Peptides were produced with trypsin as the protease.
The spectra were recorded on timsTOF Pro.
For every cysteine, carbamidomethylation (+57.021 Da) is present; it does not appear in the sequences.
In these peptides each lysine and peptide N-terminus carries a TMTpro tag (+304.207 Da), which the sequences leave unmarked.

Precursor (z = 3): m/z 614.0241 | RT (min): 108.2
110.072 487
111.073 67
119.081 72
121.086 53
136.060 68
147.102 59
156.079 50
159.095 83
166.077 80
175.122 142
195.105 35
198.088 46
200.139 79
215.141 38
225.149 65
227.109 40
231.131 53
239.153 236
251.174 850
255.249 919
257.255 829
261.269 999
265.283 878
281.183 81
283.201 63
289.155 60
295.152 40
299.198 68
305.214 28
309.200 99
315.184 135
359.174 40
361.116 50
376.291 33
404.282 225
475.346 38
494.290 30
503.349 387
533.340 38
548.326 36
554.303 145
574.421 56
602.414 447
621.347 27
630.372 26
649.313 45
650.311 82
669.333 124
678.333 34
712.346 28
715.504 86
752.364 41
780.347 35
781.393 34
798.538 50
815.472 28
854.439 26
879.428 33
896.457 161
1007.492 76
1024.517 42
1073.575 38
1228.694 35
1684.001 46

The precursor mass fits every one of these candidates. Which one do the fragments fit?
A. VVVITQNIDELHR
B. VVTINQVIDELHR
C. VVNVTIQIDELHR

VVVITQNIDELHR, choice A. Compare the matched b and y ions: 9 for A, 5 for B and 5 for C.

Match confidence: 0.99
Fragment ions:
175.122	y1
554.303	y4
669.333	y5
896.457	y7
1024.517	y8
404.282	b1
503.349	b2
602.414	b3
715.504	b4
295.152	y2-NH3
879.428	y7-NH3
1007.492	y8-NH3
798.538	b5-H2O
376.291	a1
574.421	a3
110.072	Imm-H
305.214	intact tag